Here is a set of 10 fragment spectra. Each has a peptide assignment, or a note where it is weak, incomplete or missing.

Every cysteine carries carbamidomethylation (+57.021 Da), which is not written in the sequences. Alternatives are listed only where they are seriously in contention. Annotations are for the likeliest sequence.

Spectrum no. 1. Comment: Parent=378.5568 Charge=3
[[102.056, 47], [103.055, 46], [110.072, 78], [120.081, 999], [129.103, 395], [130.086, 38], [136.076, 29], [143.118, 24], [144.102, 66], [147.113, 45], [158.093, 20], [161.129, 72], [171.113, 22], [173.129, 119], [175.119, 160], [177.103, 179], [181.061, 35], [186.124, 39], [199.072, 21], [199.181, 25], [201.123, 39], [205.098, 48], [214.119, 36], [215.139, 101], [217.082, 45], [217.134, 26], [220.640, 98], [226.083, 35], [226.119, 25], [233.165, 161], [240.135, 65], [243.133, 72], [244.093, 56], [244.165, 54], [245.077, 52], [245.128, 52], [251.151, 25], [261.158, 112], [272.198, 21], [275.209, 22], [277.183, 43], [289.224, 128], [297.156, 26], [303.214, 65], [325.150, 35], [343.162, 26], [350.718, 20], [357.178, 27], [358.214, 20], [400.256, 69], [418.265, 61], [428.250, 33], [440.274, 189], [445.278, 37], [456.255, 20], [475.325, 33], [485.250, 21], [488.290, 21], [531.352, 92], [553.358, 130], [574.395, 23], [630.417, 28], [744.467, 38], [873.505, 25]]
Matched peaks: no assignments
Candidate peptides: no reliable match

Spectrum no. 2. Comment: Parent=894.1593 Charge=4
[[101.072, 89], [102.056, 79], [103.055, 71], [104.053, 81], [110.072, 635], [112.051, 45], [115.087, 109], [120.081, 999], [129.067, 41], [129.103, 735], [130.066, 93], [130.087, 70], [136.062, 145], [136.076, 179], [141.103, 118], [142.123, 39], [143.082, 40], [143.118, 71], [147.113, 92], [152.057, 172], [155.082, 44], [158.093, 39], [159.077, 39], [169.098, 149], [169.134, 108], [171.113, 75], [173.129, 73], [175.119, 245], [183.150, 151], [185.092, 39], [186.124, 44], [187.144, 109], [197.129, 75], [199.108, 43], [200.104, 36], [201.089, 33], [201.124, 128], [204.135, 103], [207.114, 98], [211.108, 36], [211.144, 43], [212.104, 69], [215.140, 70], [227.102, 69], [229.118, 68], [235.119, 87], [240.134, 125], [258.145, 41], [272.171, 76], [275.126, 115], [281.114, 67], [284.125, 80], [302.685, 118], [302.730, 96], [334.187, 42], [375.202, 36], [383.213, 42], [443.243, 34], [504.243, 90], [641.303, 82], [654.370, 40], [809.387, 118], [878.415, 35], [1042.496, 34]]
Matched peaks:
  102.056 immonium E
  110.072 immonium H
  129.103 y1-H2O
  130.087 y1-NH3
  136.076 immonium Y
  147.113 y1
  169.134 a2
  186.124 y2-H2O
  197.129 b2
  204.135 y2
  284.125 internal GEP
  334.187 b3
  504.243 y6
  641.303 y7
  809.387 y9
  878.415 y10-H3PO4
Candidate peptides:
1) VPHHTDYKGEPLNTNGVNGEHLSTS[Phospho]PAHGGADGK - tentative
2) VPHHTDYKGEPLNTNGVNGEHLS[Phospho]TSPAHGGADGK - speculative
The site of the modification is ambiguous.

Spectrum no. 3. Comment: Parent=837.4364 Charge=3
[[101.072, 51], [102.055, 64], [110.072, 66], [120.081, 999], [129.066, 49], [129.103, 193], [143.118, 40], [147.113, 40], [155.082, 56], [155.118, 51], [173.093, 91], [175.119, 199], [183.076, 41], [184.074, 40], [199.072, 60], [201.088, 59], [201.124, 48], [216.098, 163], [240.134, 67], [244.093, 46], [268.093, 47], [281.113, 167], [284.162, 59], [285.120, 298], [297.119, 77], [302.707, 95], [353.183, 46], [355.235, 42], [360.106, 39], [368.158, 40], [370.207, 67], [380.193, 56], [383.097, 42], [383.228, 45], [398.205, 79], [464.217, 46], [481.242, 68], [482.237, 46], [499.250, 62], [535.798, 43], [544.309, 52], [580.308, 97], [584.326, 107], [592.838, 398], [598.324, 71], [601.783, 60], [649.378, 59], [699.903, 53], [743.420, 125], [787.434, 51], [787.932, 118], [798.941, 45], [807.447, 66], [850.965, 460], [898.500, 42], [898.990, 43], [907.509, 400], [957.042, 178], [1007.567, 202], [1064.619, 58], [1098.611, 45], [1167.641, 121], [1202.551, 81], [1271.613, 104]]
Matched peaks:
  101.072 a1
  120.081 immonium F
  175.119 y1
  598.324 b11++
  1098.611 b10
Candidate peptides:
1) QQPARTITTTPTTTAKMTTGTFR - tentative
2) TAPASIPAGSPSGPVTATPSSFPTRR - speculative
The fragments do not clearly separate these candidates.

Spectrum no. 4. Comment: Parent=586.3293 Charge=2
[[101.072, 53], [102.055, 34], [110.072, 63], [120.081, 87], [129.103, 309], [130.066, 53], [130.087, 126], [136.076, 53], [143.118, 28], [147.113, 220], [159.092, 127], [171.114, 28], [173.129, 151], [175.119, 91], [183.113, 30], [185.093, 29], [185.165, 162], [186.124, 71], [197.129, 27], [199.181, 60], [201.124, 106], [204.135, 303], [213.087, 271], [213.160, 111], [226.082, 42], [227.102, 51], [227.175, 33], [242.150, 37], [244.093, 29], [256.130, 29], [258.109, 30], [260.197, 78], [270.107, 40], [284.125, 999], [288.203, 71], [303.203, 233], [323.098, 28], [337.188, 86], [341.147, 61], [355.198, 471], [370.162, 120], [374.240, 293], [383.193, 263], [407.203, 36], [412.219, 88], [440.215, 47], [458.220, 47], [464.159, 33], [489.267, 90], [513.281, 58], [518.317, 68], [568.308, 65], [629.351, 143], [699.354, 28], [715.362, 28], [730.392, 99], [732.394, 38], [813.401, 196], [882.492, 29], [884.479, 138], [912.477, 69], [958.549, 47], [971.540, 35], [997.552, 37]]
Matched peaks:
  101.072 immonium Q
  173.129 a2
  175.119 y1
  183.113 b2-H2O
  201.124 b2
  288.203 y2
  518.317 y4
  730.392 y6
  971.540 y8
  997.552 b9
Candidate peptides:
1) TVIQPDVMIR - tentative
2) GGRLEWNVLK - speculative
The fragments do not clearly separate these candidates.

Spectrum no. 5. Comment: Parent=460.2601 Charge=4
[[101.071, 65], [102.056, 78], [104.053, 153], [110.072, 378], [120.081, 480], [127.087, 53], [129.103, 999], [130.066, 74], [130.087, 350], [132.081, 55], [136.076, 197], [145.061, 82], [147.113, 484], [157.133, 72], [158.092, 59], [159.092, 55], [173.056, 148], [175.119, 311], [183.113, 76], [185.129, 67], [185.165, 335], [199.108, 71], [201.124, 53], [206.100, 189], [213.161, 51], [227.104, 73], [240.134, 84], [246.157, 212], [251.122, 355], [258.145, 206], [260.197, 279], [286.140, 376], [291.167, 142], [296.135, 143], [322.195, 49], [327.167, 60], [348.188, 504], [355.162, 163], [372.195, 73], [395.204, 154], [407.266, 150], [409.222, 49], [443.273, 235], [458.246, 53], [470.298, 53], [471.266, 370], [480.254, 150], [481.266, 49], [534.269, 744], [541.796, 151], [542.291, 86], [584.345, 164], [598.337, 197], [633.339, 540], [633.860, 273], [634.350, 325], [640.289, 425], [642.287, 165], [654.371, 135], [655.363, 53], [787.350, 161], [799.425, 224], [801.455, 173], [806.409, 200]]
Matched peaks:
  101.071 immonium Q
  102.056 immonium E
  110.072 immonium H
  120.081 immonium F
  129.103 y1-H2O
  130.087 y1-NH3
  147.113 y1
  185.165 a2
  213.161 b2
  240.134 internal VSA-H2O
  258.145 internal VSA
  260.197 y2
  296.135 internal SAH
  322.195 y5++
  355.162 internal PEQ
  395.204 internal VSAH
  407.266 y3
  470.298 b4
  584.345 b5
  801.455 y7
Candidate peptides:
1) IVKENPEQVSAHVFLK - good

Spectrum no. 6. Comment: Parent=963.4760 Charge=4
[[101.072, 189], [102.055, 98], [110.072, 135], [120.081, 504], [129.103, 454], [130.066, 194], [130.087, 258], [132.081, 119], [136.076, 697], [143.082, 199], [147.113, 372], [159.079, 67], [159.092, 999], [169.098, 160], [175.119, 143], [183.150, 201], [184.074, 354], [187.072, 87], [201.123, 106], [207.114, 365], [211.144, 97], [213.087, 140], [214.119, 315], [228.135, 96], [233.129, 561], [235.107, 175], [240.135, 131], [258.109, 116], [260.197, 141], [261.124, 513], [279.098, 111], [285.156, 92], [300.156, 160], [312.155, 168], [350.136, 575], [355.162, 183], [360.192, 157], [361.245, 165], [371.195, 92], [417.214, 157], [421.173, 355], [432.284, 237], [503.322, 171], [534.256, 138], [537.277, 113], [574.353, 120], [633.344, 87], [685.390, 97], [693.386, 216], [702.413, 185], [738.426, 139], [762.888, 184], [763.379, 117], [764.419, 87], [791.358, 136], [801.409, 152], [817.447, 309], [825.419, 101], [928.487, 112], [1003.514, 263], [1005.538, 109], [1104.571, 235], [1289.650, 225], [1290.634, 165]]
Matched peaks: no assignments
Candidate peptides: unassigned

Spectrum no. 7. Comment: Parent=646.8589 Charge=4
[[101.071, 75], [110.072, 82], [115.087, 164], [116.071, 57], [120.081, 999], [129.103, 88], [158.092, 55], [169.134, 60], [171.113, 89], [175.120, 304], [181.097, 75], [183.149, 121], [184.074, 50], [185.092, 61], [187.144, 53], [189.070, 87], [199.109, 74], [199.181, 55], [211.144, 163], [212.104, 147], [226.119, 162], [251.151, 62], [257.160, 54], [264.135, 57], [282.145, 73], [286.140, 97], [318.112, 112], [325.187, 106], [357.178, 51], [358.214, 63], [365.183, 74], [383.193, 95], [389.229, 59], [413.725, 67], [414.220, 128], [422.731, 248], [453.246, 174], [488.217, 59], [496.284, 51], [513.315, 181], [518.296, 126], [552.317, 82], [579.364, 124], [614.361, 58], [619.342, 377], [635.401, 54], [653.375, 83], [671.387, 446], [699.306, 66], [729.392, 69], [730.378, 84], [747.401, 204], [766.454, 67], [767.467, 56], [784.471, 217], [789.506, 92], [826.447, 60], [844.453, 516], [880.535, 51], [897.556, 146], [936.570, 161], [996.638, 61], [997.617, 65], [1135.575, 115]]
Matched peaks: no assignments
Candidate peptides: unidentified

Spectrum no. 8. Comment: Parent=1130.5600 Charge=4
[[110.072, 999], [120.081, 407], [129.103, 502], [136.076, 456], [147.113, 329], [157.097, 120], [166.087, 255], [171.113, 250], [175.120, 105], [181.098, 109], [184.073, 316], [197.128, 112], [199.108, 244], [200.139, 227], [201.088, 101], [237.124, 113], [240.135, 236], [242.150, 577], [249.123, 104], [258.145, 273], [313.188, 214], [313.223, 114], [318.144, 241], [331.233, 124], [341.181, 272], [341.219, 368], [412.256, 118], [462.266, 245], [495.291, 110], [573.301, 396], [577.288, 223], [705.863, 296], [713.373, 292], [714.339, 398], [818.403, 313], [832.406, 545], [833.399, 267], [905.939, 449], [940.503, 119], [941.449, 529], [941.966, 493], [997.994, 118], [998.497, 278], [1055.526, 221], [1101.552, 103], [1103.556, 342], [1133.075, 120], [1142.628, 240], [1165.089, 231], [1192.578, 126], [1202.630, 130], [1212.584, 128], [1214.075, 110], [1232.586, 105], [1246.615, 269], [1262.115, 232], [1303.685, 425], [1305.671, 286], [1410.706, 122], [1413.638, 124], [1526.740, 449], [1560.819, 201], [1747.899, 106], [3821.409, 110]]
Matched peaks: no assignments
Candidate peptides: unknown

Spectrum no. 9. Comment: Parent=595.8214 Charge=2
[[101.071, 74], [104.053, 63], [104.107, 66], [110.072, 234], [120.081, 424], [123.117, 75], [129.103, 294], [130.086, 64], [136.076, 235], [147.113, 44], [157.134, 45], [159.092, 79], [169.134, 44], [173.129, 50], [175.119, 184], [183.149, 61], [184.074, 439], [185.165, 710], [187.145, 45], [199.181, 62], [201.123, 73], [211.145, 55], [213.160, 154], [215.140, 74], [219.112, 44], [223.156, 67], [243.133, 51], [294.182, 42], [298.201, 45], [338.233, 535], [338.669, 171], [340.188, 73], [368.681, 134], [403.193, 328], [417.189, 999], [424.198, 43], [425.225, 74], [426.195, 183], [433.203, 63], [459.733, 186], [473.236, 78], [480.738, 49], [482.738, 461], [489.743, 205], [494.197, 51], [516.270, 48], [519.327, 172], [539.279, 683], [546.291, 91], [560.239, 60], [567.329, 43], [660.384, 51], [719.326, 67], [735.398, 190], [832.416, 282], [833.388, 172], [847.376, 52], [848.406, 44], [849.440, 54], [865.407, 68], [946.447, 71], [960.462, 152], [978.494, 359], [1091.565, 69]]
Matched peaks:
  101.071 immonium Q
  120.081 immonium F
  175.119 y1
  185.165 a2
  213.160 b2
  425.225 y6++
  480.738 y7-H2O++
  489.743 y7++
  546.291 y8++
  832.416 y6-NH3
  849.440 y6
  960.462 y7-H2O
  978.494 y7
  1091.565 y8
Candidate peptides:
1) VLEERNQFR - speculative

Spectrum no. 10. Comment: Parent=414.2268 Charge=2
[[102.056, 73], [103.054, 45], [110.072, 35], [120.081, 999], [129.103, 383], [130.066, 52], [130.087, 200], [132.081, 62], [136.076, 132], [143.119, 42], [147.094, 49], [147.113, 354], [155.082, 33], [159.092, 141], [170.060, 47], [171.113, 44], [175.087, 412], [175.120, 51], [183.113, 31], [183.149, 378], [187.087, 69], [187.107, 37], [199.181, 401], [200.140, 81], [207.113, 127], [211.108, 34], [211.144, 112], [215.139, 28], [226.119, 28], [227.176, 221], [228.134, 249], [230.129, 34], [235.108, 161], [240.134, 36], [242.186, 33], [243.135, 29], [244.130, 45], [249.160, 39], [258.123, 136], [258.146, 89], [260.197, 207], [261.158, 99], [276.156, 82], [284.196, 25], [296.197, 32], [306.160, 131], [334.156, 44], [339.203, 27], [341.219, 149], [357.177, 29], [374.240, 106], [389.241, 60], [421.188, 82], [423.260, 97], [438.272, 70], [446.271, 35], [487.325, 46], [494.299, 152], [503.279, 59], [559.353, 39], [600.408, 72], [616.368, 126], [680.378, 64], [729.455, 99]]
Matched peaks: no assignments
Candidate peptides: no reliable match

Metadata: This one is from Neurospora crassa. The digestion used trypsin. The mass spectrometer used for acquisition was Q Exactive.